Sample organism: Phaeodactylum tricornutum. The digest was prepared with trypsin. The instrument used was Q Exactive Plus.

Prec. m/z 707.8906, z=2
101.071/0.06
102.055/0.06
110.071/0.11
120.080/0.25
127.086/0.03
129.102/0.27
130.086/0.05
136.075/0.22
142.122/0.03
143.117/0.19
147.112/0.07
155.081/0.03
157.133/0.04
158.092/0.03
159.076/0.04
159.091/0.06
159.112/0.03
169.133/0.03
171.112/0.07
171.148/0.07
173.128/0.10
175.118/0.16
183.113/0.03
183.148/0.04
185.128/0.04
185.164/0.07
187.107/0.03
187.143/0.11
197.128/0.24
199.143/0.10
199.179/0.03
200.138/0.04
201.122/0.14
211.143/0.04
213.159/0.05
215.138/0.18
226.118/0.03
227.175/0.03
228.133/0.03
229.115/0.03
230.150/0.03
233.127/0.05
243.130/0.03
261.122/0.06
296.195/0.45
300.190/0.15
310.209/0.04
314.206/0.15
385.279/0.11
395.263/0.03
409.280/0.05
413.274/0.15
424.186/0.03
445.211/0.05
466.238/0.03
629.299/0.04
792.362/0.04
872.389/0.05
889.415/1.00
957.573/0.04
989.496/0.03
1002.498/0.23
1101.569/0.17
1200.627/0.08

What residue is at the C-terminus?
Arginine, written R.

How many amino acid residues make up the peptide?
It has 12 residues.

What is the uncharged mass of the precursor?
A neutral mass of 1413.767 Da follows from (m/z − 1.00728) × 2.

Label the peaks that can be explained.
y7: 889.415
b3-H2O: 296.195
b2-H2O: 197.128
y8: 1002.498
imm. Y: 136.075
b2: 215.138
y9: 1101.569
y1: 175.118
b3: 314.206
b4: 413.274
int. TVV: 300.190
int. TV: 201.122
a4: 385.279
a2: 187.143
int. VV: 199.143
int. TV-CO: 173.128
y10: 1200.627
int. VV-CO: 171.148
int. VI-CO: 185.164
int. PY: 261.122
int. VVIP: 409.280
y7++: 445.211
int. VI: 213.159
y7-NH3: 872.389
int. PY-CO: 233.127
int. IP-CO: 183.148
int. VIP: 310.209
y5: 629.299
y6: 792.362
int. IP: 211.143
y4: 466.238
y1-NH3: 158.092
b4-H2O: 395.263
int. TV-H2O: 183.113
int. PYY: 424.186

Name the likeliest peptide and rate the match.
ITVVIPYYGYAR (firm)

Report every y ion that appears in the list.
y1, y4, y5, y6, y7, y8, y9 and y10.

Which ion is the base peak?
m/z 889.415 is assigned as y7, that is, the last 7 residues (PYYGYAR), charge 1+.

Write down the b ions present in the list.
b2, b3 and b4.